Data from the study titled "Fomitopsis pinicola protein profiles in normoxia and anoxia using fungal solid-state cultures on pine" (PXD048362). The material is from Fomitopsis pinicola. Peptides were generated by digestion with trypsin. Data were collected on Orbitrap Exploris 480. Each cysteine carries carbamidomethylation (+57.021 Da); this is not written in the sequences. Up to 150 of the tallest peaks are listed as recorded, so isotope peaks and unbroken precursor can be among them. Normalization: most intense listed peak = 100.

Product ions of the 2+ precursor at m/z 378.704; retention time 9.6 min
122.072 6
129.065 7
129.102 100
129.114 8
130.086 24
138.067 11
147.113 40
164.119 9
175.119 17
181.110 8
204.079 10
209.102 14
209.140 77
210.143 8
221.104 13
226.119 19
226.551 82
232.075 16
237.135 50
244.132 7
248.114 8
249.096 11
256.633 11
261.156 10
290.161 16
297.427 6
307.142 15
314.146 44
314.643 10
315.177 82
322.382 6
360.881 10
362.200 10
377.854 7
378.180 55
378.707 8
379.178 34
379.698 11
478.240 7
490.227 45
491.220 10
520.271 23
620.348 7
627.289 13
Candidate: HVASTNK
Probability: 0.95
Modified residues: none; Formula: C31H53N11O11; Monoisotopic mass: 755.3926 Da; Bonds covered: 4 of 6
Matched peaks: 129.102 = y1-H2O+ | 130.086 = y1-NH3+ | 147.113 = y1+ | 209.140 = a2+ | 210.143 = a2+ isotope | 237.135 = b2+ | 244.132 = y2-NH3+ | 261.156 = y2+ | 290.161 = b3-H2O+ | 362.200 = y3+ | 478.240 = b5-H2O+ | 520.271 = y5+